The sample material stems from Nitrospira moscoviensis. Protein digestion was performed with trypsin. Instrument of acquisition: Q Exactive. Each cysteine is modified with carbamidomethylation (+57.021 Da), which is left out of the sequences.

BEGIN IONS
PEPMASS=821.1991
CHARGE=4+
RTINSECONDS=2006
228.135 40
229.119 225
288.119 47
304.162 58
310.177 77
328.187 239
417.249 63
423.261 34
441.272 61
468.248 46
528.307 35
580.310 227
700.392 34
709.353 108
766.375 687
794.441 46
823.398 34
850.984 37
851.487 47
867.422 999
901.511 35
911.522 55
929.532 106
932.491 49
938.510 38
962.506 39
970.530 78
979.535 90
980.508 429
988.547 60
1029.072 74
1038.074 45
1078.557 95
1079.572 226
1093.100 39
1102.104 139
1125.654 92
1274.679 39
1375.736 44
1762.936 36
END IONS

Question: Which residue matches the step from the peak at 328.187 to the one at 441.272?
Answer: With a residue mass of 113.084, leucine or isoleucine (L/I) matches the gap of 113.085.

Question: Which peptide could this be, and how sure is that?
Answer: {"EVVISATKTPVPVEHLTSSVQVITGEYIER": "99%"}

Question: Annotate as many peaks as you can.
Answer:
y2	304.16
y3	417.25
y4	580.31
y5	709.35
y6	766.38
y7	867.42
y8	980.51
y9	1079.57
b2	229.12
b3	328.19
b4	441.27
b5	528.31
b7	700.39
b9	929.53
b11	1125.65
b15 2+	794.44
b16 2+	850.98
b17 2+	901.51
b19 2+	988.55
b20 2+	1038.07
b21 2+	1102.10
y12-H2O	1375.74
b3-H2O	310.18
b4-H2O	423.26
b9-H2O	911.52
b19-H2O 2+	979.54
b20-H2O 2+	1029.07
b21-H2O 2+	1093.10
internal VQ	228.14
internal TGE	288.12
b16 2+ isotope	851.49

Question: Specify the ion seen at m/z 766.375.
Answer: Peak at m/z 766.375, assigned y6: the last 6 residues (GEYIER), charge 1+.

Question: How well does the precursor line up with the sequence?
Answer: Calculated m/z: 821.1961; error: +3.6 ppm.

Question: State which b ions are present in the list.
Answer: b2, b3, b4, b5, b7, b9, b11, b15, b16, b17, b19, b20 and b21.